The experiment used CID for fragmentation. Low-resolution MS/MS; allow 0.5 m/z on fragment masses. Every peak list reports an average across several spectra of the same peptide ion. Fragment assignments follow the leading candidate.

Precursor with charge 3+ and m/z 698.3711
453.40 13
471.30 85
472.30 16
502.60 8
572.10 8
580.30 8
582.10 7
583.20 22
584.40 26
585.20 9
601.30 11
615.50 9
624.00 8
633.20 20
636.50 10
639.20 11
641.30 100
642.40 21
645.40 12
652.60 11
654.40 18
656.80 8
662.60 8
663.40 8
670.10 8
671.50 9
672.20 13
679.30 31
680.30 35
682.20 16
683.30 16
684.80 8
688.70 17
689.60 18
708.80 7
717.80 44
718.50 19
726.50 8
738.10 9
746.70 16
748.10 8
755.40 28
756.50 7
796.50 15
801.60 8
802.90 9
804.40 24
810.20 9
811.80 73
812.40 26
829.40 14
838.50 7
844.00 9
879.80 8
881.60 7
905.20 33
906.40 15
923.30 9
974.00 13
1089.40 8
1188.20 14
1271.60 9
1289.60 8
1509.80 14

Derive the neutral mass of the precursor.
(m/z − 1.00728) × 3 = 2092.091 Da.

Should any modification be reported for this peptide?
No, none to report.

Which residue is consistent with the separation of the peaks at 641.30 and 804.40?
Difference 163.10, in line with tyrosine (Y) (residue mass 163.06).

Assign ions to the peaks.
471.30 = y4, 641.30 = y6, 804.40 = y7, 502.60 = y9²⁺, 633.20 = y11²⁺, 796.50 = y14²⁺, 601.30 = b5, 829.40 = b7, 1089.40 = b9, 1289.60 = b11, 645.40 = b11²⁺, 1509.80 = b13, 755.40 = b13²⁺, 811.80 = b14²⁺, 624.00 = y11-H2O²⁺, 583.20 = b5-H2O, 1271.60 = b11-H2O, 636.50 = b11-H2O²⁺, 717.80 = b12-H2O²⁺, 802.90 = b14-H2O²⁺, 584.40 = y5 or y10²⁺, 472.30 = y4+i, 642.40 = y6+i

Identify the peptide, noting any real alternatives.
1. EMLQVVEPYVTYGIPNLK | 99%

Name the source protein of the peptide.
Large ribosomal subunit protein uL30C (rpl701, O60143), residues 133 to 150.

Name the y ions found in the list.
y4, y6, y7, y9, y11 and y14.

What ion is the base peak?
Assignment for m/z 641.30: y6, i.e. the last 6 residues (GIPNLK), charge 1+.

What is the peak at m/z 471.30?
The ion observed at m/z 471.30 is y4. It represents the last 4 residues (PNLK), charge 1+.